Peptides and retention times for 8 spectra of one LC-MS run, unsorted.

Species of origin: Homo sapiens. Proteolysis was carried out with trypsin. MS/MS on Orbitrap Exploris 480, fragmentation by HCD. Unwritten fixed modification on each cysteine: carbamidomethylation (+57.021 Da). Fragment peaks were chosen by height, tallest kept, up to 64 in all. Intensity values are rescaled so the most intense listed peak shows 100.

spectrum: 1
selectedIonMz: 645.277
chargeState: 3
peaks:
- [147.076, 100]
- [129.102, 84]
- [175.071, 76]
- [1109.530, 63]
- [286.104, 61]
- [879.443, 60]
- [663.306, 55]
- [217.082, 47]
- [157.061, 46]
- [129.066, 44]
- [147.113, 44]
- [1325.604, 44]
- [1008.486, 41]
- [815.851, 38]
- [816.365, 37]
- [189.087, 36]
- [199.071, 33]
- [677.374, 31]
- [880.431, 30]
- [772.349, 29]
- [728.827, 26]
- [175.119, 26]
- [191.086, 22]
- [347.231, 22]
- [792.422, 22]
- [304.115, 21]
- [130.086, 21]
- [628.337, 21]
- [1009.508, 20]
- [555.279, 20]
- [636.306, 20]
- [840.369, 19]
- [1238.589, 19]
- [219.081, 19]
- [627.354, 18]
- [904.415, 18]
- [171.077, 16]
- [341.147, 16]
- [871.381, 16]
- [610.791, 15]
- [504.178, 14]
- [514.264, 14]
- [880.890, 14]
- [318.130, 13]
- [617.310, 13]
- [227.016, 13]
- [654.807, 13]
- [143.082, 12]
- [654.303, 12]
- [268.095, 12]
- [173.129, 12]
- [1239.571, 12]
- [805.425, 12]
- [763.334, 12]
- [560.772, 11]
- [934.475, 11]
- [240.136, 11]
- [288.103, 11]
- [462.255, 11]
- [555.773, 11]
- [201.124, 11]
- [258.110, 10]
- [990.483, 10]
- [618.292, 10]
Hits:
1. SSESSMSETESDSKDSLK | 99%
Fragment assignments: 129.102 is y1-H2O, 130.086 is y1-NH3, 147.076 is a2, 147.113 is y1, 157.061 is b2-H2O, 173.129 is internal-SL-CO, 175.071 is b2, 189.087 is internal-SE-CO, 191.086 is internal-SM-CO, 199.071 is internal-SE-H2O, 201.124 is internal-SL, 217.082 is internal-SE, 219.081 is internal-SM, 286.104 is b3-H2O, 304.115 is b3, 318.130 is internal-SET, 347.231 is y3, 462.255 is y4, 610.791 is y11-H2O^2+, 654.303 is y12-H2O^2+, 654.807 is y12-H2O^2+ iso1, 663.306 is y12^2+, 677.374 is y6, 728.827 is y13^2+, 763.334 is y14-H2O^2+, 772.349 is y14^2+, 792.422 is y7, 815.851 is y15^2+, 871.381 is y16-H2O^2+, 879.443 is y8, 990.483 is y9-H2O, 1008.486 is y9, 1109.530 is y10, 1238.589 is y11, 1325.604 is y12
Elution time: 16.6 minutes

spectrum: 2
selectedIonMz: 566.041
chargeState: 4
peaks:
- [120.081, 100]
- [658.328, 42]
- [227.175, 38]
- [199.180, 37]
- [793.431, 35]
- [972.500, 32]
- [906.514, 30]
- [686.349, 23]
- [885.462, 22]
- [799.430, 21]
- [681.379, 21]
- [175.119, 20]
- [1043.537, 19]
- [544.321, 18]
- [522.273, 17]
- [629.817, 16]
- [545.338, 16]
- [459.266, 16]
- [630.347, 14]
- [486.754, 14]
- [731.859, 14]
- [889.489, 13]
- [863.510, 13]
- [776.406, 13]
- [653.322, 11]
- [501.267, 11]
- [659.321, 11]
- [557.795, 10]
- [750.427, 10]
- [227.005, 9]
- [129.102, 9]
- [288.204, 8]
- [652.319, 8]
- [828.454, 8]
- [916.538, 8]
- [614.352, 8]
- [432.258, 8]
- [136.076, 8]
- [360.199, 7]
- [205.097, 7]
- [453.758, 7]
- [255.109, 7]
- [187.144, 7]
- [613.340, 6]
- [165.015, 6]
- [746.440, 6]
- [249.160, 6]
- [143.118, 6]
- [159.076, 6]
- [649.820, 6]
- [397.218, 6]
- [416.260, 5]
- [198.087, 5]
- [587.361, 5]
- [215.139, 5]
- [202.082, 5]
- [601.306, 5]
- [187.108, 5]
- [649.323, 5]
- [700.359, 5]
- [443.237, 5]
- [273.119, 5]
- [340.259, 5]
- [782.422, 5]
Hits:
1. GQKDVSALFGGSAASGFHQQLR | 99%
Fragment assignments: 120.081 is imm F, 159.076 is internal-SA, 175.119 is y1, 187.108 is internal-VS, 202.082 is internal-GGS, 205.097 is internal-FG, 273.119 is internal-GGSA, 288.204 is y2, 416.260 is y3, 443.237 is y7^2+, 486.754 is y8^2+, 522.273 is y9^2+, 544.321 is y4, 557.795 is y10^2+, 601.306 is y11^2+, 629.817 is y12^2+, 649.323 is y13-H2O^2+, 649.820 is y13-NH3^2+, 658.328 is y13^2+, 681.379 is y5, 686.349 is b7, 731.859 is y14^2+, 799.430 is b8, 828.454 is y6, 885.462 is y7, 972.500 is y8, 1043.537 is y9
Elution time: 39.1 minutes

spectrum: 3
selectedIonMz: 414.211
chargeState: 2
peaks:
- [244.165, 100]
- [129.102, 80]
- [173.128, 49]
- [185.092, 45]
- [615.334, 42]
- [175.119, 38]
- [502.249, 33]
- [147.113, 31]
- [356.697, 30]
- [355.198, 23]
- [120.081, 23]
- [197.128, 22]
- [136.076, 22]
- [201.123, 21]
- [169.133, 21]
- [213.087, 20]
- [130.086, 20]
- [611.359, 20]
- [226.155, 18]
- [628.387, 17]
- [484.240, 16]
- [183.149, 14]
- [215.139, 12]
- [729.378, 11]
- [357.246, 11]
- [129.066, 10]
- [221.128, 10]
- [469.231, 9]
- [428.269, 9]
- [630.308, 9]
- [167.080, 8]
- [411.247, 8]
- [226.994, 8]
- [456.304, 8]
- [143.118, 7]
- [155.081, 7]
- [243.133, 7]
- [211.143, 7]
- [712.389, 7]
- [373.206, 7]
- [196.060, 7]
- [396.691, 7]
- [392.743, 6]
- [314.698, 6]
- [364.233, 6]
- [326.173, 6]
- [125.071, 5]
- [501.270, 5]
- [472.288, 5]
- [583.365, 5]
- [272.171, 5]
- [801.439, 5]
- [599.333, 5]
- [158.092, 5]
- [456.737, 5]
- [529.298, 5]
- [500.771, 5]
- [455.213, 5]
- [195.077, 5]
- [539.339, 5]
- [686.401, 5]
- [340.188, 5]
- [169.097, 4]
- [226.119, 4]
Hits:
1. DPLEEPK | 99%
Fragment assignments: 129.102 is y1-H2O, 130.086 is y1-NH3, 147.113 is y1, 185.092 is a2, 195.077 is b2-H2O, 213.087 is b2, 226.155 is y2-H2O, 244.165 is y2, 326.173 is b3, 340.188 is internal-PLE, 355.198 is y3-H2O, 356.697 is y6^2+, 373.206 is y3, 455.213 is b4, 469.231 is internal-PLEE, 484.240 is y4-H2O, 502.249 is y4, 615.334 is y5, 712.389 is y6
Elution time: 16.6 minutes

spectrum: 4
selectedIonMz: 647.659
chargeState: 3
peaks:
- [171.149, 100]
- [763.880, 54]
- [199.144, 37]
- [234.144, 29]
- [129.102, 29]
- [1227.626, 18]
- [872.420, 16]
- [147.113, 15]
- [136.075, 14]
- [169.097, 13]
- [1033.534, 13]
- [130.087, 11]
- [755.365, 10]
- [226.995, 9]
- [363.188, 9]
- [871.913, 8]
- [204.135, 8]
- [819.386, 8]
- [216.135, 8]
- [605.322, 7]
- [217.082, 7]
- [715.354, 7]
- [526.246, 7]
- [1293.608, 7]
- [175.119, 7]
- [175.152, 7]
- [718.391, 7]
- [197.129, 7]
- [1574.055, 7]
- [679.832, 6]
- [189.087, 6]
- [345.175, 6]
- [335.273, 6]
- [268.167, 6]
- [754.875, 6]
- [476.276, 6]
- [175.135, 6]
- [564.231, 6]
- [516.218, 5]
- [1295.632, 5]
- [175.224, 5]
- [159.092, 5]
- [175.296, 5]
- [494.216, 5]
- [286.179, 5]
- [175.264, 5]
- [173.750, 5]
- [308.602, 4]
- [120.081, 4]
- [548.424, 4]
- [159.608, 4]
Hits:
1. VVSEPAMGHSDLLELESK | 99%
Fragment assignments: 129.102 is y1-H2O, 130.087 is y1-NH3, 147.113 is y1, 169.097 is internal-PA, 171.149 is a2, 189.087 is internal-SE-CO, 199.144 is b2, 216.135 is y2-H2O, 217.082 is internal-SE, 234.144 is y2, 268.167 is b3-H2O, 286.179 is b3, 345.175 is y3-H2O, 363.188 is y3, 476.276 is y4, 494.216 is internal-PAMGH, 605.322 is y5, 679.832 is y12^2+, 715.354 is y13^2+, 718.391 is y6, 754.875 is y14-H2O^2+, 755.365 is y14-NH3^2+, 763.880 is y14^2+, 819.386 is y15-H2O^2+, 871.913 is y16^2+, 872.420 is y16^2+ iso1, 1033.534 is y9, 1227.626 is y11
Elution time: 41.2 minutes

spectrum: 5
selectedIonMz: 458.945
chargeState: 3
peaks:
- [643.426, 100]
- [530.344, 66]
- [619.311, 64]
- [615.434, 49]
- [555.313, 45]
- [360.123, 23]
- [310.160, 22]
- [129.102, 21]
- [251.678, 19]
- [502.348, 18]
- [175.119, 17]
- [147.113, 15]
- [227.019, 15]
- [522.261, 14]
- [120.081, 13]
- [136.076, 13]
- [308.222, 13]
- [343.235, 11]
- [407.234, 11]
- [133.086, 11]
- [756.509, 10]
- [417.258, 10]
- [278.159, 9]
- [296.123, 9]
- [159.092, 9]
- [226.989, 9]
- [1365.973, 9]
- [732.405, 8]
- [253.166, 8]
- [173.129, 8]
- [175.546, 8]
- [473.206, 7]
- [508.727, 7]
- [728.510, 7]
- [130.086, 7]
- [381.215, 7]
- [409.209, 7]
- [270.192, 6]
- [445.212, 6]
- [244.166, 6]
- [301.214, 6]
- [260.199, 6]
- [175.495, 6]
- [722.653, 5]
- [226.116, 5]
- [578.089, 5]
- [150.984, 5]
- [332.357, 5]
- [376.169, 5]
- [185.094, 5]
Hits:
1. IRFLILPDM[+15.9949]LK | 99%
Fragment assignments: 120.081 is imm F, 129.102 is y1-H2O, 130.086 is y1-NH3, 147.113 is y1, 253.166 is b2-NH3, 260.199 is y2, 270.192 is b2, 278.159 is y5-CH4SO^2+, 310.160 is y5^2+, 343.235 is y3-CH4SO, 360.123 is internal-PDM[+15.9949], 407.234 is y3, 417.258 is b3, 473.206 is internal-LPDM[+15.9949], 502.348 is a4, 522.261 is y4, 530.344 is b4, 555.313 is y5-CH4SO, 615.434 is a5, 619.311 is y5, 643.426 is b5, 732.405 is y6, 756.509 is b6
Elution time: 51.4 minutes

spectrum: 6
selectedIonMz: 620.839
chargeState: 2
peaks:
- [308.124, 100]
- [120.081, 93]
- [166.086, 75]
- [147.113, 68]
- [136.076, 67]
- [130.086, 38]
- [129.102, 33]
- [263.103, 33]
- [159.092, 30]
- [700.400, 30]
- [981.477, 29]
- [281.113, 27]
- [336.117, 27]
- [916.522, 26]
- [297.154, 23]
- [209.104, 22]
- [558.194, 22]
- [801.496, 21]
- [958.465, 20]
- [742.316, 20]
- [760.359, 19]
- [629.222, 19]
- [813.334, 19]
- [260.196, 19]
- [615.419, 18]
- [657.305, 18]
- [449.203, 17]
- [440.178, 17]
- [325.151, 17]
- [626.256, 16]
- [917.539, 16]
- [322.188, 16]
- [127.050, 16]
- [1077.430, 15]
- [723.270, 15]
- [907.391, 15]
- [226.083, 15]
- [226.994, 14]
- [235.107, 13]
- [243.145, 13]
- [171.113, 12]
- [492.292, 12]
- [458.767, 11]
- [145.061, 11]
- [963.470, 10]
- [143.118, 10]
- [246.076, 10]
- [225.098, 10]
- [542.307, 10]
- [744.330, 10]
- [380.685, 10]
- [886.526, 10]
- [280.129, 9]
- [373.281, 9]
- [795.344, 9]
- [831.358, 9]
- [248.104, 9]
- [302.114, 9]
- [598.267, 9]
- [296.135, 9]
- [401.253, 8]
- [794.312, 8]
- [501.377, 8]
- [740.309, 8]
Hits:
1. [-17.0265]-QNVDWNKLIK | 99%
Fragment assignments: 129.102 is y1-H2O, 130.086 is y1-NH3, 147.113 is y1, 159.092 is imm W, 226.083 is b2, 260.196 is y2, 297.154 is a3, 308.124 is b3-NH3, 325.151 is b3, 373.281 is y3, 401.253 is y6^2+, 440.178 is b4, 458.767 is y7^2+, 501.377 is y4, 542.307 is internal-WNKL, 615.419 is y5, 626.256 is b5, 723.270 is b6-NH3, 801.496 is y6, 916.522 is y7, 963.470 is b8-H2O, 981.477 is b8
Elution time: 50.6 minutes

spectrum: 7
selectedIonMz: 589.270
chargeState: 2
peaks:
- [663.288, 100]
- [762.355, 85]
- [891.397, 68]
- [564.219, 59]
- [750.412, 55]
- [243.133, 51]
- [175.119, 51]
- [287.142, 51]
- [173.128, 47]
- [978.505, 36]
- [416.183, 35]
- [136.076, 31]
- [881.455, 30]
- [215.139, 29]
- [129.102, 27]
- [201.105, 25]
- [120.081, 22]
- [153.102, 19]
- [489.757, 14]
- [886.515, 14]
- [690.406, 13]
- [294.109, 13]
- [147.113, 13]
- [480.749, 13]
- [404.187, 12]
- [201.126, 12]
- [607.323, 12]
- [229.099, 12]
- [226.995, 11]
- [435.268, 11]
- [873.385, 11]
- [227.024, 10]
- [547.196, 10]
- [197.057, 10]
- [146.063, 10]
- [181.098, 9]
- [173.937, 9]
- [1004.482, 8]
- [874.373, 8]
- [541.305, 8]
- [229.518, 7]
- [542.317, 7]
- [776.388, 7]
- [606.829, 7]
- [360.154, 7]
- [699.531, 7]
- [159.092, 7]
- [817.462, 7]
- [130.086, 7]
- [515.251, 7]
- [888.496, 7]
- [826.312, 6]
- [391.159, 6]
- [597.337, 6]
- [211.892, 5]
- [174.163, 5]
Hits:
1. [+42.0106]-MIEVVCNDR | 99%
Fragment assignments: 146.063 is a1, 175.119 is y1, 215.139 is internal-IE-CO, 243.133 is internal-IE, 287.142 is b2, 404.187 is y3, 416.183 is b3, 515.251 is b4, 547.196 is y4-NH3, 564.219 is y4, 663.288 is y5, 762.355 is y6, 873.385 is y7-H2O, 874.373 is y7-NH3, 891.397 is y7, 1004.482 is y8
Elution time: 51.9 minutes

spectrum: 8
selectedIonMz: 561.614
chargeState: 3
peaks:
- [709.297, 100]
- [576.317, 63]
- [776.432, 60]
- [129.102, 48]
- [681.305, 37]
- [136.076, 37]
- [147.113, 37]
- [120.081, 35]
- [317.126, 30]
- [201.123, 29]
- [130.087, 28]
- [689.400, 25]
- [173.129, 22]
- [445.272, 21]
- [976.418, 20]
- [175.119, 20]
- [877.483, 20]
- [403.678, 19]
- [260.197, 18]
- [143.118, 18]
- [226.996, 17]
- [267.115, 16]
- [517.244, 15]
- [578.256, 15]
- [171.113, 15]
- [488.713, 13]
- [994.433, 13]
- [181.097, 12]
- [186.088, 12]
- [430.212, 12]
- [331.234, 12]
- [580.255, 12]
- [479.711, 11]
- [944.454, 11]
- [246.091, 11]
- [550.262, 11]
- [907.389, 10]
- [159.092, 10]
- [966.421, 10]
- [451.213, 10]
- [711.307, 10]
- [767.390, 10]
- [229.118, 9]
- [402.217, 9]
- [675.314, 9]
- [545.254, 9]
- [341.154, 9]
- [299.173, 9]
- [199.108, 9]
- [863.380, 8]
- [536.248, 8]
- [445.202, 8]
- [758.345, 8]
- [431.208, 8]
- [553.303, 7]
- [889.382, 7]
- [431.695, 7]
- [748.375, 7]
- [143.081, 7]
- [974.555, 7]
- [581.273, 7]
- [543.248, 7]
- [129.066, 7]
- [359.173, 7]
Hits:
1. MYREEPTSIMNAIK | 99%
Fragment assignments: 129.102 is y1-H2O, 130.087 is y1-NH3, 136.076 is imm Y, 147.113 is y1, 171.113 is internal-PT-CO, 173.129 is internal-SI-CO, 181.097 is internal-PT-H2O, 186.088 is internal-NA, 199.108 is internal-PT, 201.123 is internal-SI, 246.091 is internal-MN, 260.197 is y2, 267.115 is a2, 299.173 is internal-NAI, 317.126 is internal-MNA, 331.234 is y3, 359.173 is internal-IMN, 403.678 is b6^2+, 430.212 is internal-IMNA, 445.202 is b7-H2O^2+, 445.272 is y4, 451.213 is b3, 488.713 is b8-H2O^2+, 545.254 is b9-H2O^2+, 576.317 is y5, 578.256 is internal-YREE, 580.255 is b4, 681.305 is a5, 689.400 is y6, 709.297 is b5, 767.390 is y13-H2O^2+, 776.432 is y7, 877.483 is y8, 889.382 is b7-H2O, 907.389 is b7, 976.418 is b8-H2O, 994.433 is b8
Elution time: 37.8 minutes